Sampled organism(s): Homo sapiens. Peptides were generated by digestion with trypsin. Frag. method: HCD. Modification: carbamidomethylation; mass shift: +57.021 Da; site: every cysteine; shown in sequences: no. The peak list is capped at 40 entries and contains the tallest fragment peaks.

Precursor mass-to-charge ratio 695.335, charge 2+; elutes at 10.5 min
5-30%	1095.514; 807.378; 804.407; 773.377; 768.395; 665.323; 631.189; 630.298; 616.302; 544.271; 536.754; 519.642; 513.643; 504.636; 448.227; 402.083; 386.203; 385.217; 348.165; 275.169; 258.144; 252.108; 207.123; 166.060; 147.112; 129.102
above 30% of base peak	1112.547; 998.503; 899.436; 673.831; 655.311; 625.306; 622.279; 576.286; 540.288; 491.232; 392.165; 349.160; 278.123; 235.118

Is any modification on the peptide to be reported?
Yes. Modification entry: carbamylation on the N-terminus.

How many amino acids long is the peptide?
Number of residues: 11.

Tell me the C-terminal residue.
K, that is, lysine.

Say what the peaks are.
[(147.112, "y1+ +K"), (275.169, "y2+ +Q"), (540.288, "y4+ +HQ"), (655.311, "y5+ +D"), (768.395, "y6+ +I"), (899.436, "y7+ +M"), (998.503, "y8+ +V"), (1112.547, "y9+ +N"), (625.306, "y10++ +H"), (278.123, "b2+ +[Carbamyl]-PH"), (392.165, "b3+ +N"), (491.232, "b4+ +V"), (622.279, "b5+ +M"), (129.102, "y1-H2O+"), (258.144, "y2-NH3+"), (385.217, "y3-H2O+"), (386.203, "y3-NH3+"), (1095.514, "y9-NH3+"), (616.302, "y10-H2O++"), (252.108, "internal HN")]

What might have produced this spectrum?
* [Carbamyl]-PHNVMIDHQQK | confident, 99%